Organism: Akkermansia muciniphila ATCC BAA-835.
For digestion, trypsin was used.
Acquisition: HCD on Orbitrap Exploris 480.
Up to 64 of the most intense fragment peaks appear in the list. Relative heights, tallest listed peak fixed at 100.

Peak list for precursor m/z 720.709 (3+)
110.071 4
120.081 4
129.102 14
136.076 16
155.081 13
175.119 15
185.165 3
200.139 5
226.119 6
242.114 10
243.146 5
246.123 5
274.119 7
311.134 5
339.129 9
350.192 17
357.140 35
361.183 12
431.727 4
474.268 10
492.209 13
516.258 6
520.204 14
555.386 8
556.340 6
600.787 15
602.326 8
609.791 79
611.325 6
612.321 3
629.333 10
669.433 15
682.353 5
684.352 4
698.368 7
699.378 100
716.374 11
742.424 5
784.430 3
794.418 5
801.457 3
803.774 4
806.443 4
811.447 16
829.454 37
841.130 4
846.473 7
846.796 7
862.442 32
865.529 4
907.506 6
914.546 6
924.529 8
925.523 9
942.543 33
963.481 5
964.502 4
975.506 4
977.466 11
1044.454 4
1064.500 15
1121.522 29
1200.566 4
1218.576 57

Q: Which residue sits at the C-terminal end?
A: Arginine [R].

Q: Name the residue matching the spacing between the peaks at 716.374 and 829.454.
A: Measured gap 113.080 versus residue mass 113.084: a match to leucine or isoleucine (L/I).

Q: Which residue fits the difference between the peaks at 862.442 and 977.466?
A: Subtraction gives 115.024, which matches the residue mass of aspartate (D) (115.027).

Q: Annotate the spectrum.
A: y1 = 175.119, y3 = 361.183, y4 = 474.268, y5 = 602.326, y6 = 699.378, y6++ = 350.192, y7 = 862.442, y7++ = 431.727, y8 = 977.466, y9 = 1064.500, y10 = 1121.522, y11 = 1218.576, y11++ = 609.791, b2 = 274.119, b4 = 516.258, b6 = 716.374, b7 = 829.454, b8 = 942.543, y6-NH3 = 682.353, y11-H2O = 1200.566, y11-H2O++ = 600.787, b5-H2O = 611.325, b6-H2O = 698.368, b7-H2O = 811.447, b8-H2O = 924.529, b8-NH3 = 925.523, a2 = 246.123, a7 = 801.457, a8 = 914.546, internal-PG = 155.081, internal-PQ = 226.119, internal-PGS = 242.114, internal-NK = 243.146, internal-PGSD = 357.140, internal-PGSDY = 520.204, imm. Y = 136.076

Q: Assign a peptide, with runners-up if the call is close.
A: SWNKLSLIPGSDYPQIADR
Estimated probability: 0.99

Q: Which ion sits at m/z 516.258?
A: m/z 516.258 is identified as b4, representing the first 4 residues (SWNK), charge 1+.